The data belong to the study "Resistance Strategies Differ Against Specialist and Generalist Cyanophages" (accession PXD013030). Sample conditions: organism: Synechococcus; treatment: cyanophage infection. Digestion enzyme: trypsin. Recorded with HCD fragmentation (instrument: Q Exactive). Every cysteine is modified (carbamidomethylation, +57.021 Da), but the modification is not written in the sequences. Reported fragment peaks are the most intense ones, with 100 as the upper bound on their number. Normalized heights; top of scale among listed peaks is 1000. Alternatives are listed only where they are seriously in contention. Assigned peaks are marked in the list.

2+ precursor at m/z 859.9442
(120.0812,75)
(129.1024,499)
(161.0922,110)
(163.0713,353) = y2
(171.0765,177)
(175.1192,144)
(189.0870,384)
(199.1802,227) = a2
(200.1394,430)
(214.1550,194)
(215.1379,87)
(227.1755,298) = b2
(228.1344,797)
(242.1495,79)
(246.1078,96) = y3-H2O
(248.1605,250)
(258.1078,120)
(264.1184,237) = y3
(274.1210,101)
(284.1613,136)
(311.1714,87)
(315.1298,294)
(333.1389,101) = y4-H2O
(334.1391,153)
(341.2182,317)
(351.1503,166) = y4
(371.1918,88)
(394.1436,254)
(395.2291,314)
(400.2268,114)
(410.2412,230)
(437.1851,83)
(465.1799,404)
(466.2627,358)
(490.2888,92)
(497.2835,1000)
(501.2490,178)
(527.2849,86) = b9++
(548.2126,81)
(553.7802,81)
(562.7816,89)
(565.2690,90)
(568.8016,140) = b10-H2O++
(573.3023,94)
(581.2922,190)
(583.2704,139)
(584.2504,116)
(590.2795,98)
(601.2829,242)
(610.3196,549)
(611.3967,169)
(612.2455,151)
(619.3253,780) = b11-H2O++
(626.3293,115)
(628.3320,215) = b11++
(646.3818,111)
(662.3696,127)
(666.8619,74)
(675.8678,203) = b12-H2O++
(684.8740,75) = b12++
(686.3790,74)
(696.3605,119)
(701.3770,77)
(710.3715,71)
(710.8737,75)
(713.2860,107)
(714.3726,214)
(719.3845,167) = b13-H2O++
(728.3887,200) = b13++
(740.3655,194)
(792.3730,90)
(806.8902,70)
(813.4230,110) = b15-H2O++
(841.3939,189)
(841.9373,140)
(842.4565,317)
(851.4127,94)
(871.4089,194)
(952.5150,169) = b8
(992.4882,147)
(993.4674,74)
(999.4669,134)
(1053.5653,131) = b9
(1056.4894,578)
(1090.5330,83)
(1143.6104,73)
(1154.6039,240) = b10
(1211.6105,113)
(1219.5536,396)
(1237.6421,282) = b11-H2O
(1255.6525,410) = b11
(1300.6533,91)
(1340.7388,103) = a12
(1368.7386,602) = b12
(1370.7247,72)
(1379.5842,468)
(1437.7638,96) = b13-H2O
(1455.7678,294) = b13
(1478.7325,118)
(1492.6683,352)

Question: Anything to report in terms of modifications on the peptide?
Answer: No modifications to list.

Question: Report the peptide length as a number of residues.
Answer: 16 residues in total.

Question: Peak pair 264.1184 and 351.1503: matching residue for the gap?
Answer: Measured gap 87.0319 versus residue mass 87.0320: a match to serine (S).

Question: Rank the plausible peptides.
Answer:
1) LLVERPEDTTTLSTSG | near certain

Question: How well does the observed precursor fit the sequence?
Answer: Theoretical m/z 859.9440; mass error +0.3 ppm.

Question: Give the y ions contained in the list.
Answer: y2, y3 and y4.

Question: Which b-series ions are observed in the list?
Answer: b2, b8, b9, b10, b11, b12 and b13.

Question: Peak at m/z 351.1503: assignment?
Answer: The identity of the m/z 351.1503 peak is y4: the last 4 residues (STSG), charge 1+.